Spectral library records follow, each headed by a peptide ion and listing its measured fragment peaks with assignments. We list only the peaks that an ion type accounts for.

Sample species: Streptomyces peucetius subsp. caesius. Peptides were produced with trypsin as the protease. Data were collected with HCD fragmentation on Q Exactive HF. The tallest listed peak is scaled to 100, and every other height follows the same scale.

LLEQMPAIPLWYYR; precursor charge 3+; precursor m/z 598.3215
136.076	5	immonium Y
141.104	6	internal PA-CO
159.092	16	immonium W
169.097	16	internal PA
175.119	18	y1
183.149	51	internal IP-CO
199.181	16	a2
211.144	25	internal IP
227.176	10	b2
240.098	9	internal EQ-H2O
243.135	8	internal LE
258.109	14	internal EQ
260.105	5	internal QM
282.180	15	internal PAI
300.138	6	internal MPA
300.173	3	internal LW
321.157	11	y2-NH3
338.182	8	y2
350.150	3	internal WY
356.218	6	b3
371.193	11	internal LEQ
389.149	5	internal EQM
395.266	11	internal AIPL
397.224	10	internal PLW
449.235	12	y6++
484.278	10	b4
501.245	24	y3
560.291	4	internal PLWY
615.318	20	b5
687.326	79	y4
783.407	7	b7
800.413	30	y5
880.433	6	y6-NH3
897.464	100	y6
1178.644	5	y9
Reliability: high, 99%

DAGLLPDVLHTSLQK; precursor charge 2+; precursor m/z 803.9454
129.103	31	y1-H2O
130.087	7	y1-NH3
147.113	13	y1
159.077	11	a2
187.071	19	b2
242.150	9	internal AGL
244.093	100	b3
312.156	18	internal PDV
329.183	39	a4
357.178	48	b4
425.237	8	internal LPDV
562.295	7	internal PDVLH
569.323	14	y10++
576.336	8	y5
713.398	13	y6
826.476	9	y7
925.543	6	y8
1119.611	7	y10-H2O
1120.595	6	y10-NH3
1137.628	70	y10
1250.710	9	y11
Reliability: high, 99%

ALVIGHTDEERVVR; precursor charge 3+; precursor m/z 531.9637
110.072	17	immonium H
157.134	89	a2
158.093	8	y1-NH3
167.093	9	internal GH-CO
175.120	41	y1
185.129	83	b2
185.165	30	internal LV-CO
195.087	25	internal GH
213.160	11	internal LV
245.076	13	internal DE
284.197	21	b3
329.703	17	y5++
373.255	6	y3
394.222	17	y6++
437.565	8	y11+++
451.741	7	y7++
502.264	14	y8++
570.790	11	y9++
590.792	11	y10-NH3++
599.302	100	y10++
647.341	7	y11-NH3++
655.844	92	y11++
705.380	80	y12++
986.489	9	y8-NH3
Reliability: high, 99%